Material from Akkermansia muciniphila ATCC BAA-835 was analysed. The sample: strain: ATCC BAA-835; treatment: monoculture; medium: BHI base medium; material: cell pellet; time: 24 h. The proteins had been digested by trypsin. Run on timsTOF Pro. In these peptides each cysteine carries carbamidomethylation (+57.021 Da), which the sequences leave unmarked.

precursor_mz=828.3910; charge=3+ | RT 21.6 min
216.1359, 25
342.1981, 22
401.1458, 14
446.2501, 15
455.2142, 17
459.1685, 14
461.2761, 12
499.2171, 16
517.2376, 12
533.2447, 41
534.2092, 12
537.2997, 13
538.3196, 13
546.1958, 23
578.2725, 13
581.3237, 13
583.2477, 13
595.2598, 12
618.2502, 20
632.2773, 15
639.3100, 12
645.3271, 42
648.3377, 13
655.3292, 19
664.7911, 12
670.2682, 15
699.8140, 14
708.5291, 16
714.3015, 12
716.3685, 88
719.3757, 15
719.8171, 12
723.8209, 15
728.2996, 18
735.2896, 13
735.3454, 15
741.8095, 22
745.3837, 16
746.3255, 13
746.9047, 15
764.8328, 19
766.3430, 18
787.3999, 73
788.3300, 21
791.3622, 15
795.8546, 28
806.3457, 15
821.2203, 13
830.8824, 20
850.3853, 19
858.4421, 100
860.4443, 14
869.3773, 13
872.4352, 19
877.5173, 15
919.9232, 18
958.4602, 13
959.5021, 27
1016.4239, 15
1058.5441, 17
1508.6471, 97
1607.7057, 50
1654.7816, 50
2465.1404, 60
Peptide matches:
1. GIDGPMSGYNGNVYTVAAALENNR | uncertain
Neutral mass: 2482.151 Da
Assigned peaks: {"y5": 645.3271, "y6 +A": 716.3685, "y7 +A": 787.3999, "y8 +A": 858.4421, "y10 +TV": 1058.5441, "b15-H2O": 1508.6471, "b16-H2O": 1607.7057, "internal-DGPM": 401.1458}